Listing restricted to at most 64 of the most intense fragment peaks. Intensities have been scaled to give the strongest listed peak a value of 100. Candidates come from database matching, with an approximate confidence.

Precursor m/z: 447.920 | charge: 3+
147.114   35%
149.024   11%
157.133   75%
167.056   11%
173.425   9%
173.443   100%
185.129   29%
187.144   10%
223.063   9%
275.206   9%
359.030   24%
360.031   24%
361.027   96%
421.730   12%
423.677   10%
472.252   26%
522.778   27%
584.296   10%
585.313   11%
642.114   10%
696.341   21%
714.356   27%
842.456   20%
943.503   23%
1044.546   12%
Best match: ALITTKEM(diox)FKK
Match confidence: high, 85%
Formula: C60H104N14O18S
Calculated monoisotopic mass: 1340.7374 Da
Share of listed intensity explained: 50%
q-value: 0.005
Source protein: Fructose-1,6-bisphosphate aldolase (fba, Q188J1)
Protein positions: 2-12
Residues the ladder does not order: A1-L2, M8-F9
What each peak is: y_1 = 147.114 | a_2 = 157.133 | b_2 = 185.129 | y_2 = 275.206 | y_6(2+) = 421.730 | y_7(2+) = 472.252 | y_8(2+) = 522.778 | y_4 = 585.313 | y_5-18 = 696.341 | y_5 = 714.356 | y_6 = 842.456 | y_7 = 943.503 | y_8 = 1044.546

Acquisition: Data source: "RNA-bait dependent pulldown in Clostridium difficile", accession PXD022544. Sample from Clostridioides difficile 630. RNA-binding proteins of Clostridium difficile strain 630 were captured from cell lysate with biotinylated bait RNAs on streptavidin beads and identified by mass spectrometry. Sample details: strain: 630; material: cell lysate; extract: RNA-bait pull-down eluate (streptavidin beads). Digested with trypsin. Mass spectrometer Orbitrap Fusion, fragmentation HCD.